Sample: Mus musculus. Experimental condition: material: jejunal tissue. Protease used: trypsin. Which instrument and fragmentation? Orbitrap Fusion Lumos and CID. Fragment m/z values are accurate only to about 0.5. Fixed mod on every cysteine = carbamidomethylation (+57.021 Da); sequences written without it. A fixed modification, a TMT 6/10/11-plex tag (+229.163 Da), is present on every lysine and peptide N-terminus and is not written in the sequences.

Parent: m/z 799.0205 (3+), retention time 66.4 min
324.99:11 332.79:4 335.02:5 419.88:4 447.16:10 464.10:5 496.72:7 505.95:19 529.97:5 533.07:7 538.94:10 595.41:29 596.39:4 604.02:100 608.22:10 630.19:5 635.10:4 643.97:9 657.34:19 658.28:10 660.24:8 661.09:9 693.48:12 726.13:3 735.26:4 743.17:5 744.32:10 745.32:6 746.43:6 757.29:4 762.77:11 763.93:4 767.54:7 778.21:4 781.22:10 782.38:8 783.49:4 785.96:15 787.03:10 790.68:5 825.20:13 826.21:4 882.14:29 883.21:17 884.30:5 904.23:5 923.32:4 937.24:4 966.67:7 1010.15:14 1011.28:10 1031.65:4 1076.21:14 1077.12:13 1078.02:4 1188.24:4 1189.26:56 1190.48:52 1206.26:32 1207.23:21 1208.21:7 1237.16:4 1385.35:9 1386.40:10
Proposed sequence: GCPLSCGDLPVQGGCGSECR
Confidence: 99%
Other possibilities: -
Calculated mass: 2394.0388 Da
Error: +0.4 ppm
Protein: Mucin-2 (Fcgbp, E9Q9C6)
Residues: 732-751
Species: Mus musculus
Identified fragments:
335.02	y2
447.16	b2
464.10	y3
533.07	y4-H2O
595.41	b9(2+) or y11-NH3(2+)
604.02	y11(2+)
608.22	y5
643.97	b10(2+)
657.34	b4
658.28	b4 13C
660.24	y12(2+)
693.48	b11(2+)
726.13	b5-H2O
744.32	b5
745.32	b5 13C
746.43	y14(2+)
757.29	b12(2+)
785.96	b13(2+)
825.20	y7
882.14	y8
883.21	y8 13C
904.23	b6
1010.15	y9
1011.28	y9 13C
1076.21	b8
1189.26	b9
1206.26	y11
1207.23	y11 13C
1385.35	b11